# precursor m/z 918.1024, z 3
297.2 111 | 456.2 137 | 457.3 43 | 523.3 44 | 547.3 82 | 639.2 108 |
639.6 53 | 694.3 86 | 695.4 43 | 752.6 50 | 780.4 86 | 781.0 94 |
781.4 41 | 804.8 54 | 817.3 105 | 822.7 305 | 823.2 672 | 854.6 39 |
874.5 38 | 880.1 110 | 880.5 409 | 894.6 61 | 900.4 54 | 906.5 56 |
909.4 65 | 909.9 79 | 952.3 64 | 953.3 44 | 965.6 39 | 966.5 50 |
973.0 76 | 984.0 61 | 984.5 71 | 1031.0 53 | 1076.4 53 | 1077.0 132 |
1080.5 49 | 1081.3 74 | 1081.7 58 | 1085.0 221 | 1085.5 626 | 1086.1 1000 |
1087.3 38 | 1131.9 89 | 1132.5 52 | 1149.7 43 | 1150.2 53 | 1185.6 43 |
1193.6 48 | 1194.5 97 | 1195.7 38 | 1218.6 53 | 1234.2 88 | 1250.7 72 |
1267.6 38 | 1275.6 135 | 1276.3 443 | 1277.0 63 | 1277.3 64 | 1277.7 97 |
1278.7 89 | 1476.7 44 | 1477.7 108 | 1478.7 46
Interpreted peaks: y8 at 823.2, y12 at 1276.3, y25 3+ at 822.7, y22 2+ at 1085.0, b5 at 456.2, y27 3+ at 880.1, y12 2+ at 639.2, b23 2+ at 1131.9, y7 at 694.3, y15 2+ at 780.4, y6 at 547.3, b14 at 1250.7, b9 at 909.4, y9 at 952.3, b10 at 966.5, b13 at 1193.6, b16 at 1476.7, y9 13C at 953.3, b5 13C at 457.3, y7 13C at 695.4, b20 2+ at 965.6
Call: DGDPAKPEVGGGLGPEPVKEEFGNGDGK
Posterior probability: 0.90
PTMs: none; Elemental formula: C118H182N32O44; Monoisotopic mass: 2751.2988 Da; Precursor error: -4.9 ppm; Matched intensity: 38%; Backbone bonds with an ion: 14 of 27; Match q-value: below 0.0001; Species: Prymnesium parvum; Observed mass: 2751.285 Da; Order not fixed by the main ion series: G2-D3, P4-A5, P7-V9, G11-L13, P15-E16, P17-K19, N24-K28

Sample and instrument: The analysed material came from Prymnesium parvum. Recorded for this sample: strain: 12B1; material: lyophilized cell pellet; extract: tryptic peptides (urea/SDS lysate). Digest: trypsin. Instrument used: Orbitrap Fusion. Fragmentation used: CID. Low-resolution MS/MS; allow 0.5 m/z on fragment masses.